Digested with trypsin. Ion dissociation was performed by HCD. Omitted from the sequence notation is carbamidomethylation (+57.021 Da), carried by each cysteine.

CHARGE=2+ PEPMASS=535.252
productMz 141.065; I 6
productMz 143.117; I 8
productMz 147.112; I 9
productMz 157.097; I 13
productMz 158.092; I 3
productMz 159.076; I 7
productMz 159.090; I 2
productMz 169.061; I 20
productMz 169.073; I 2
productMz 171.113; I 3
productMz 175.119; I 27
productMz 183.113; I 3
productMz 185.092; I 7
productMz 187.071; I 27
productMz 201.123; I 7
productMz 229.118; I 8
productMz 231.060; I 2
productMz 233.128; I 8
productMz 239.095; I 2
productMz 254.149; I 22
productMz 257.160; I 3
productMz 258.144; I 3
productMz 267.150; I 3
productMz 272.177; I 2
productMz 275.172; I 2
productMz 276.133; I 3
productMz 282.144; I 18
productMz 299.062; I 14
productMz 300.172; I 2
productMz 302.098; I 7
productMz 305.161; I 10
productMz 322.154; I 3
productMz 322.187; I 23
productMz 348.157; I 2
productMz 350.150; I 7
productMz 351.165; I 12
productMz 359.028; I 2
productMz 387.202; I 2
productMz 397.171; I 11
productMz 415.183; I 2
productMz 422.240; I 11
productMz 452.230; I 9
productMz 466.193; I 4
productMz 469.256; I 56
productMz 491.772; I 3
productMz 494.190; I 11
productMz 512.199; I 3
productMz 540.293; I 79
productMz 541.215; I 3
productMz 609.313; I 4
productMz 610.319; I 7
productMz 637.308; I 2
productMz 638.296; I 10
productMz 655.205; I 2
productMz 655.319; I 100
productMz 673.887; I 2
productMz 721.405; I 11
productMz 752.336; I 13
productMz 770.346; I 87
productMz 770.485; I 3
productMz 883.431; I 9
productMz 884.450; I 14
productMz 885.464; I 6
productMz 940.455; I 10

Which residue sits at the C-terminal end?
R, that is, arginine.

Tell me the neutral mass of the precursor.
1068.489 Da, calculated as (m/z − 1.00728) × 2.

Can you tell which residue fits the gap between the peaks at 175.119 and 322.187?
The spacing comes out at 147.068. That corresponds to phenylalanine (F), residue mass 147.068.

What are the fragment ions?
175.119 = y1; 322.187 = y2; 469.256 = y3; 540.293 = y4; 655.319 = y5; 770.346 = y6; 883.431 = y7; 940.455 = y8; 187.071 = b2; 415.183 = b4; 158.092 = y1-NH3; 305.161 = y2-NH3; 452.230 = y3-NH3; 638.296 = y5-NH3; 752.336 = y6-H2O; 169.061 = b2-H2O; 282.144 = b3-H2O; 397.171 = b4-H2O; 512.199 = b5-H2O; 159.076 = a2; 143.117 = internal GL-CO; 171.113 = internal GL; 201.123 = internal LD-CO; 229.118 = internal LD; 231.060 = internal DN(deam); 302.098 = internal DN(deam)A

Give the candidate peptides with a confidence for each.
EGLDN(deam)AFFR (confident)

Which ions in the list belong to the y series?
y1, y2, y3, y4, y5, y6, y7 and y8.

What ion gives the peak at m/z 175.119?
The m/z 175.119 peak is y1, meaning the last residue (R), charge 1+.

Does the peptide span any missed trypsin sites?
None.

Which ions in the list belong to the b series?
b2 and b4.